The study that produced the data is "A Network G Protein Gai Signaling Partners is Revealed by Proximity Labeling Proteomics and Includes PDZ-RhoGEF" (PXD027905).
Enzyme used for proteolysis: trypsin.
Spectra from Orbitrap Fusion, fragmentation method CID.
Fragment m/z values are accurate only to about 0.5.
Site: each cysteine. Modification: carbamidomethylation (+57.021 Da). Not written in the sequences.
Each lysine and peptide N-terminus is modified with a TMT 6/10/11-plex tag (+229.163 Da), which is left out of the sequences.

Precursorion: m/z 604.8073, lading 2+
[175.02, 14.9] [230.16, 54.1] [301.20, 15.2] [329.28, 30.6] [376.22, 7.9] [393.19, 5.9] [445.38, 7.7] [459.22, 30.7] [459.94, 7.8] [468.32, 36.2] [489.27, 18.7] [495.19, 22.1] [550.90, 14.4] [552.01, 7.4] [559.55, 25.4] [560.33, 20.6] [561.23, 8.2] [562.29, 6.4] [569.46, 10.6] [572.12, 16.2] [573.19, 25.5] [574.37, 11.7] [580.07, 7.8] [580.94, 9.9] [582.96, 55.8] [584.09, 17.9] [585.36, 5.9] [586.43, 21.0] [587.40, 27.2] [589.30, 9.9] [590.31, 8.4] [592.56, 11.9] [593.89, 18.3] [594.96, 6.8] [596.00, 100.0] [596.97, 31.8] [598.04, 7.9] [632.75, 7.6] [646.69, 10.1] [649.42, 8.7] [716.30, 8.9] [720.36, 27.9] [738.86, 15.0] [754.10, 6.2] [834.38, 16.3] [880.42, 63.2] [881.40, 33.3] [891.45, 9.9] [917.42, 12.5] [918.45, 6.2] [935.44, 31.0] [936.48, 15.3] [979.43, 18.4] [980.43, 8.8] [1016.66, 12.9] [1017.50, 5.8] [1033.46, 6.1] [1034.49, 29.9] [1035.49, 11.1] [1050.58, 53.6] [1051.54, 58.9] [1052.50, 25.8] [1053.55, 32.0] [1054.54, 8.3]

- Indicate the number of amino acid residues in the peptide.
  8 residues long.

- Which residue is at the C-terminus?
  The residue is arginine (R).

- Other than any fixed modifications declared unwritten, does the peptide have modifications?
  No, nothing to report.

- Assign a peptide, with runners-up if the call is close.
  VCACNTVR
Match confidence: high

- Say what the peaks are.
  175.02: y1+; 649.42: y5+; 880.42: y7+; 329.28: b1+; 560.33: b3+; 834.38: b5+; 935.44: b6+; 1034.49: b7+; 917.42: b6-H2O+; 301.20: a1+; 489.27: b2+ or y4+; 720.36: y6+ or b4+; 596.00: parent-H2O++; 561.23: b3+ M+1; 881.40: y7+ M+1; 936.48: b6+ M+1; 1035.49: b7+ M+1

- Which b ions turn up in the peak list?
  b1, b3, b5, b6 and b7.

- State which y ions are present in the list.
  y1, y5 and y7.

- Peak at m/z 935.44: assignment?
  The peak at m/z 935.44 is assigned to b6+, which represents the first 6 residues (VCACNT), charge 1+.